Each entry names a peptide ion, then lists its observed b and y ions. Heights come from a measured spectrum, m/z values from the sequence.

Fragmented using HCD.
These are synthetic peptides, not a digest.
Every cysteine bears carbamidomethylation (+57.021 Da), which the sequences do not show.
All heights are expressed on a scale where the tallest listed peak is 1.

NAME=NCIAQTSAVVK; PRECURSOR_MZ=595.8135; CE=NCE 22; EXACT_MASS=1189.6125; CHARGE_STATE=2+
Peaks
1) 147.113[0.10] [y_1]
2) 246.181[0.10] [y_2]
3) 275.081[0.83] [b_2]
4) 345.250[0.03] [y_3]
5) 388.165[0.47] [b_3]
6) 402.235[0.01] [y_8(2+)]
7) 416.287[0.04] [y_4]
8) 458.777[0.02] [y_9(2+)]
9) 459.202[0.16] [b_4]
10) 503.319[0.08] [y_5]
11) 538.792[0.15] [y_10(2+)]
12) 604.366[0.20] [y_6]
13) 688.308[0.03] [b_6]
14) 732.425[0.29] [y_7]
15) 775.340[0.01] [b_7]
16) 803.462[1.00] [y_8]
17) 846.377[0.01] [b_8]
18) 916.546[0.64] [y_9]
19) 945.446[0.05] [b_9]
20) 1044.514[0.03] [b_10]
21) 1076.577[0.01] [y_10]

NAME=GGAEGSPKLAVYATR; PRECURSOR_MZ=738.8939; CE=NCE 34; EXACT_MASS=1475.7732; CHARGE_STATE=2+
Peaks
1) 115.050[0.02] [b_2]
2) 175.119[0.13] [y_1]
3) 186.087[0.18] [b_3]
4) 276.167[0.03] [y_2]
5) 315.130[0.07] [b_4]
6) 347.204[0.08] [y_3]
7) 372.151[0.02] [b_5]
8) 459.183[0.05] [b_6]
9) 461.279[0.06] [y_8(2+)]
10) 509.806[0.22] [y_9(2+)]
11) 510.267[0.17] [y_4]
12) 553.322[0.07] [y_10(2+)]
13) 556.236[0.01] [b_7]
14) 581.833[0.09] [y_11(2+)]
15) 609.336[0.18] [y_5]
16) 646.354[0.08] [y_12(2+)]
17) 680.373[0.48] [y_6]
18) 681.872[0.05] [y_13(2+)]
19) 684.331[0.01] [b_8]
20) 710.383[0.03] [y_14(2+)]
21) 793.457[0.47] [y_7]
22) 797.415[0.04] [b_9]
23) 868.452[0.03] [b_10]
24) 921.552[0.14] [y_8]
25) 967.521[0.03] [b_11]
26) 1018.604[1.00] [y_9]
27) 1105.636[0.12] [y_10]
28) 1130.584[0.01] [b_12]
29) 1162.658[0.27] [y_11]
30) 1201.621[0.01] [b_13]
31) 1291.700[0.05] [y_12]
32) 1302.669[0.01] [b_14]
33) 1362.738[0.01] [y_13]

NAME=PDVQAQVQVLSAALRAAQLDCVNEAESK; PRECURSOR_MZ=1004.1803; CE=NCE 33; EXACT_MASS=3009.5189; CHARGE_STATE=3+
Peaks
1) 147.113[0.11] [y_1]
2) 213.087[1.00] [b_2]
3) 234.145[0.32] [y_2]
4) 312.155[0.58] [b_3]
5) 339.159[0.04] [y_6(2+)]
6) 363.187[0.12] [y_3]
7) 434.225[0.24] [y_4]
8) 440.214[0.52] [b_4]
9) 511.251[0.33] [b_5]
10) 563.267[0.10] [y_5]
11) 639.310[0.27] [b_6]
12) 677.310[0.20] [y_6]
13) 738.378[0.15] [b_7]
14) 776.378[0.05] [y_7]
15) 852.423[0.03] [y_15(2+)]
16) 866.437[0.06] [b_8]
17) 887.941[0.03] [y_16(2+)]
18) 923.460[0.06] [y_17(2+)]
19) 936.409[0.17] [y_8]
20) 965.505[0.06] [b_9]
21) 966.976[0.17] [y_18(2+)]
22) 1023.518[0.22] [y_19(2+)]
23) 1051.436[0.07] [y_9]
24) 1073.052[0.19] [y_20(2+)]
25) 1078.589[0.04] [b_10]
26) 1137.081[0.39] [y_21(2+)]
27) 1164.520[0.05] [y_10]
28) 1186.616[0.27] [y_22(2+)]
29) 1250.645[0.26] [y_23(2+)]
30) 1286.163[0.38] [y_24(2+)]
31) 1350.193[0.11] [y_25(2+)]
32) 1399.727[0.05] [y_26(2+)]

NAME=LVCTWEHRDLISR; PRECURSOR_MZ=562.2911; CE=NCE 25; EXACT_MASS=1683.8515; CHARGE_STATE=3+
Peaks
1) 175.119[0.01] [y_1]
2) 213.160[0.12] [b_2]
3) 262.151[0.01] [y_2]
4) 373.190[0.02] [b_3]
5) 375.235[0.01] [y_3]
6) 380.227[0.01] [y_6(2+)]
7) 448.757[0.05] [y_7(2+)]
8) 474.238[0.01] [b_4]
9) 488.319[0.02] [y_4]
10) 513.278[0.03] [y_8(2+)]
11) 541.764[0.01] [b_8(2+)]
12) 599.277[0.01] [b_9(2+)]
13) 603.346[0.01] [y_5]
14) 606.318[0.07] [y_9(2+)]
15) 655.819[0.01] [b_10(2+)]
16) 656.841[0.18] [y_10(2+)]
17) 712.361[0.01] [b_11(2+)]
18) 736.857[1.00] [y_11(2+)]
19) 755.877[0.01] [b_12(2+)]
20) 786.391[0.12] [y_12(2+)]
21) 789.360[0.01] [b_6]
22) 896.506[0.01] [y_7]
23) 926.419[0.01] [b_7]

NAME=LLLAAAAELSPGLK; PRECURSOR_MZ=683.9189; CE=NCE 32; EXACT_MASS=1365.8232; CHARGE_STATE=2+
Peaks
1) 147.113[0.08] [y_1]
2) 227.175[1.00] [b_2]
3) 260.197[0.04] [y_2]
4) 317.218[0.04] [y_3]
5) 340.259[0.34] [b_3]
6) 411.297[0.13] [b_4]
7) 414.271[0.85] [y_4]
8) 482.334[0.08] [b_5]
9) 501.303[0.37] [y_5]
10) 553.371[0.04] [b_6]
11) 614.387[0.18] [y_6]
12) 743.430[0.25] [y_7]
13) 814.467[0.49] [y_8]
14) 885.504[0.58] [y_9]
15) 956.541[0.57] [y_10]
16) 1027.578[0.52] [y_11]
17) 1140.662[0.30] [y_12]

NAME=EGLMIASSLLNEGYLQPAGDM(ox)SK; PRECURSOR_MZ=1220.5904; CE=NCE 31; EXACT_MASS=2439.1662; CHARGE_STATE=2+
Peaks
1) 187.071[0.04] [b_2]
2) 234.145[0.03] [y_2]
3) 300.155[0.24] [b_3]
4) 381.180[0.08] [y_3]
5) 431.196[0.15] [b_4]
6) 544.280[0.06] [b_5]
7) 553.229[0.12] [y_5]
8) 615.317[0.09] [b_6]
9) 624.266[0.03] [y_6]
10) 702.349[0.03] [b_7]
11) 721.319[1.00] [y_7]
12) 789.381[0.04] [b_8]
13) 849.377[0.08] [y_8]
14) 902.465[0.04] [b_9]
15) 962.461[0.11] [y_9]
16) 1015.549[0.03] [b_10]
17) 1182.546[0.16] [y_11]
18) 1258.635[0.03] [b_12]
19) 1311.589[0.04] [y_12]
20) 1425.631[0.11] [y_13]
21) 1538.716[0.08] [y_14]

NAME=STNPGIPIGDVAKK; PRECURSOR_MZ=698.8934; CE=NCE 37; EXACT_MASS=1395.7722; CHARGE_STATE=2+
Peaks
1) 147.113[0.07] [y_1]
2) 189.087[0.07] [b_2]
3) 275.208[0.07] [y_2]
4) 303.130[0.05] [b_3]
5) 346.245[0.09] [y_3]
6) 414.253[0.05] [y_8(2+)]
7) 445.313[0.13] [y_4]
8) 457.204[0.07] [b_5]
9) 470.795[0.01] [y_9(2+)]
10) 499.306[0.01] [y_10(2+)]
11) 547.832[0.03] [y_11(2+)]
12) 560.340[0.03] [y_5]
13) 570.288[0.03] [b_6]
14) 617.362[0.14] [y_6]
15) 667.341[0.01] [b_7]
16) 730.446[0.05] [y_7]
17) 827.499[1.00] [y_8]
18) 940.583[0.05] [y_9]
19) 997.604[0.06] [y_10]
20) 1094.657[0.21] [y_11]
21) 1208.700[0.01] [y_12]

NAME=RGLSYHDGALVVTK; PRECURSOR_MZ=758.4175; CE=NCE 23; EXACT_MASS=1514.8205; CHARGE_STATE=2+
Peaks
1) 147.113[0.25] [y_1]
2) 248.160[0.45] [y_2]
3) 347.229[0.40] [y_3]
4) 446.297[0.17] [y_4]
5) 479.230[0.25] [b_9(2+)]
6) 535.773[0.64] [b_10(2+)]
7) 585.307[1.00] [b_11(2+)]
8) 634.841[0.78] [b_12(2+)]
9) 685.365[0.59] [b_13(2+)]
10) 687.440[0.28] [y_7]
11) 714.368[0.17] [b_6]
12) 829.395[0.30] [b_7]
13) 1070.538[0.19] [b_10]
14) 1169.606[0.41] [b_11]
15) 1268.675[0.33] [b_12]
16) 1369.722[0.13] [b_13]